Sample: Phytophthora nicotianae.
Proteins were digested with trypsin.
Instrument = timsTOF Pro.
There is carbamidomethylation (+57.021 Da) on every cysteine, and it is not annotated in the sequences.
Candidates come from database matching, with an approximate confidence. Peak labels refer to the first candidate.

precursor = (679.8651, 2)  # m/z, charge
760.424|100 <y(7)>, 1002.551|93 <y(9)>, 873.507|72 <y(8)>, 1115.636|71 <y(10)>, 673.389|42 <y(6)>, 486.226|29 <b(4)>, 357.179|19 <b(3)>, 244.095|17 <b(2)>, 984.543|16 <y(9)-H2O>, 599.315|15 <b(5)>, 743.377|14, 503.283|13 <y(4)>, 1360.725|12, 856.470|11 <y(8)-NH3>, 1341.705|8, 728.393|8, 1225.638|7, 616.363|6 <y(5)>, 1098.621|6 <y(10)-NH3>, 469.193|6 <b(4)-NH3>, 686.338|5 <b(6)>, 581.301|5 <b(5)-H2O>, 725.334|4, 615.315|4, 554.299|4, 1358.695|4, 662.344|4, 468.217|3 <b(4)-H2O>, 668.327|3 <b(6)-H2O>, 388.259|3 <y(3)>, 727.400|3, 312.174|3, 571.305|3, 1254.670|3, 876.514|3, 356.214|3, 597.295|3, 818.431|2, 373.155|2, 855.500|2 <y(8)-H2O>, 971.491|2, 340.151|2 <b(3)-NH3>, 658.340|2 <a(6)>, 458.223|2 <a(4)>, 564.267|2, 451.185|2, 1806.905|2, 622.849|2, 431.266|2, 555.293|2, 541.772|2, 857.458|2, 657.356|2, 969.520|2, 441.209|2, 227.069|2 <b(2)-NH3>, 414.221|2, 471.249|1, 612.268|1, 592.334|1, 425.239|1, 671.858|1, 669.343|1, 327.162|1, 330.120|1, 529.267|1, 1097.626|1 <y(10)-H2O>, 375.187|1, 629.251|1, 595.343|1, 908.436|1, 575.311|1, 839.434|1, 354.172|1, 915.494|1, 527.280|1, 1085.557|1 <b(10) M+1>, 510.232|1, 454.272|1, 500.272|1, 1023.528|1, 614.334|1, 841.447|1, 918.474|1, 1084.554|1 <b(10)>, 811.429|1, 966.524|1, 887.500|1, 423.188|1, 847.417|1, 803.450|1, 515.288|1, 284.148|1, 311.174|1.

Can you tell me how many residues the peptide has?
Length: 12 residues.

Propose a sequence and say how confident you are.
DQIELSGIDLQK
Reliability: 0.99

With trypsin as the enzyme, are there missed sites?
It has none.

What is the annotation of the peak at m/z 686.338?
That peak, m/z 686.338, is b(6): the first 6 residues (DQIELS), charge 1+.

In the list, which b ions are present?
b2, b3, b4, b5, b6 and b10.